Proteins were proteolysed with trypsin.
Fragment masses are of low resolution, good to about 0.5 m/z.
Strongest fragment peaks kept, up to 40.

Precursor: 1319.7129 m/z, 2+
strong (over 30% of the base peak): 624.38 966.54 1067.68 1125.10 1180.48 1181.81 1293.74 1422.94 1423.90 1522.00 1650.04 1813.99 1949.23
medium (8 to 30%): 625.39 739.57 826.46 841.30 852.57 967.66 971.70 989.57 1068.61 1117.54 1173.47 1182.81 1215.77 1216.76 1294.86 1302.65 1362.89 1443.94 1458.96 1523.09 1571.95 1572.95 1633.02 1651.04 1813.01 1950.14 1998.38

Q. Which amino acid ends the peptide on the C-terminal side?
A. R (arginine).

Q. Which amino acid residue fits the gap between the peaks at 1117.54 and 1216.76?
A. The spacing of 99.22 matches valine (V), whose residue mass is 99.07.

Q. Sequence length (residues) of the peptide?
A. The peptide is 22 residues long.

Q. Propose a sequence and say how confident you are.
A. YILGQDK(+8)YQVELLTNLDQLPTR(+10) [0.99]

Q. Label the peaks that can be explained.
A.
y9+ 1067.68
y11+ 1293.74
y5+ 624.38
y12+ 1422.94
y20++ 1181.81
y13+ 1522.00
y10+ 1180.48
y14+ 1650.04
y16+ 1949.23
y19++ 1125.10
y12+ isotope 1423.90
y8+ 966.54
b9+ 1117.54
b13+ 1571.95
y15+ 1813.01
b8+ 989.57
y9+ isotope 1068.61
y13+ isotope 1523.09
b10+ 1216.76
y5+ isotope 625.39
b8-H2O+ 971.70
y14-NH3+ 1633.02
y11+ isotope 1294.86
y14+ isotope 1651.04
y6+ 739.57
b12+ 1458.96
y16+ isotope 1950.14
y8+ isotope 967.66
b7+ 826.46
b13+ isotope 1572.95
y7+ 852.57